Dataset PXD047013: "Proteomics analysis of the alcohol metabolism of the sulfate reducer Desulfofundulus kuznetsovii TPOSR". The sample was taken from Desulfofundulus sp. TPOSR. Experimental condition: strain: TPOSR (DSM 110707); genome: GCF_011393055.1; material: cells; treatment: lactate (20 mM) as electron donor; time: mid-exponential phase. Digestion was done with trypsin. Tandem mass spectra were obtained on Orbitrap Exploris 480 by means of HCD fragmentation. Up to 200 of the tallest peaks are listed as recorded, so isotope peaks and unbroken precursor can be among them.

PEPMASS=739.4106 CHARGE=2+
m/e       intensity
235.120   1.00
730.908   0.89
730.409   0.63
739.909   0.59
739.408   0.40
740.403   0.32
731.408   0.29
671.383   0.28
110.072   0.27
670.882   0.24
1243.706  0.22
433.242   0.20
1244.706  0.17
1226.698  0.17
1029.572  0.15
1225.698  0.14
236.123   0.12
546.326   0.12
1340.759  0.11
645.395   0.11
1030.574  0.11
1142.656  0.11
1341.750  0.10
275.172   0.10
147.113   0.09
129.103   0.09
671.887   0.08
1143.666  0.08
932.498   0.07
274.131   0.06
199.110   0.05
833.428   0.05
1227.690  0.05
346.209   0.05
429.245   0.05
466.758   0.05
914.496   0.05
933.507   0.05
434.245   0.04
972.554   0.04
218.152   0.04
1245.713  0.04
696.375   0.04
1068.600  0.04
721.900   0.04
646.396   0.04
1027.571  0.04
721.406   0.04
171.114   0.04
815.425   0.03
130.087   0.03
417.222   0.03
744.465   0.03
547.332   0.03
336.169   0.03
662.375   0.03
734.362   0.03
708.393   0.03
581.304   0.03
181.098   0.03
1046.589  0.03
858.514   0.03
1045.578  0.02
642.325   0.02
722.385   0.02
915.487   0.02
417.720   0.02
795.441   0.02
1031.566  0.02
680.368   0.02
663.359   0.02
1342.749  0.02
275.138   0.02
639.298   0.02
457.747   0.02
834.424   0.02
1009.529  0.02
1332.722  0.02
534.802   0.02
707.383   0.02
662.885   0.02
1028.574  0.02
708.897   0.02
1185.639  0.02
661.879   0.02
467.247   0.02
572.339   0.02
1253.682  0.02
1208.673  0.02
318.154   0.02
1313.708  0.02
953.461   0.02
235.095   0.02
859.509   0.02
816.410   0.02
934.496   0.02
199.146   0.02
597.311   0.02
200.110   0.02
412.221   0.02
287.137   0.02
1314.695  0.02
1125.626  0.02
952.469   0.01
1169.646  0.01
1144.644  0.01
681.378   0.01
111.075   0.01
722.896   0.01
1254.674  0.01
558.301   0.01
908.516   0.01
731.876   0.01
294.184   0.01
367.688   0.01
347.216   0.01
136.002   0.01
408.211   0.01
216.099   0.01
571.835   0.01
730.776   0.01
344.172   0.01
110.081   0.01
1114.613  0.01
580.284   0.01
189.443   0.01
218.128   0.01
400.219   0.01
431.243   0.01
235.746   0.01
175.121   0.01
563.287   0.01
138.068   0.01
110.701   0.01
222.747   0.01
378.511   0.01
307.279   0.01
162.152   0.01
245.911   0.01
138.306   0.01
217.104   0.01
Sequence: HPTIGNNVVISAGAK (very high, 99%)
Modifications: none
Calculated mass: 1476.8049 Da
Precursor mass error: +1.2 ppm
Intensity explained: 83%
Backbone bonds with an ion: 14 of 14
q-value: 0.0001
Interpreted peaks:
- 147.113: y1
- 218.152: y2
- 275.172: y3
- 346.209: y4
- 433.242: y5
- 546.326: y6
- 645.395: y7
- 744.465: y8
- 858.514: y9
- 972.554: y10
- 1029.572: y11
- 1142.656: y12
- 571.835: y12(2+)
- 1243.706: y13
- 1340.759: y14
- 670.882: y14(2+)
- 235.120: b2
- 336.169: b3
- 734.362: b7
- 367.688: b7(2+)
- 833.428: b8
- 417.222: b8(2+)
- 932.498: b9
- 466.758: b9(2+)
- 1045.578: b10
- 129.103: y1-H2O
- 130.087: y1-NH3
- 1125.626: y12-NH3
- 1225.698: y13-H2O
- 661.879: y14-H2O(2+)
- 662.375: y14-NH3(2+)
- 318.154: b3-H2O
- 431.243: b4-H2O
- 815.425: b8-H2O
- 816.410: b8-NH3
- 408.211: b8-H2O(2+)
- 914.496: b9-H2O
- 457.747: b9-H2O(2+)
- 1027.571: b10-H2O
- 1114.613: b11-H2O
- 558.301: b11-NH3(2+)
- 1185.639: b12-H2O
- 1313.708: b14-H2O
- 1314.695: b14-NH3
- 730.409: prec-H2O(2+)
- 739.408: prec(2+)
- 171.114: IG internal
- 181.098: PT-H2O internal
- 199.110: PT internal
- 199.146: VV internal
- 216.099: SAG internal
- 287.137: SAGA internal
- 110.072: imm H
- 111.075: imm H 13C
- 236.123: b2 13C
- 417.720: b8(2+) 13C
- 434.245: y5 13C
- 547.332: y6 13C
- 572.339: y12(2+) 13C
- 646.396: y7 13C
- 671.383: y14(2+) 13C
- 671.887: y14(2+) 13C2
- 730.908: prec-H2O(2+) 13C
- 731.408: prec-H2O(2+) 13C2
- 739.909: prec(2+) 13C
- 834.424: b8 13C
- 933.507: b9 13C
- 1028.574: b10-H2O 13C
- 1030.574: y11 13C
- 1046.589: b10 13C
- 1143.666: y12 13C
- 1226.698: y13-H2O 13C
- 1244.706: y13 13C
- 1245.713: y13 13C2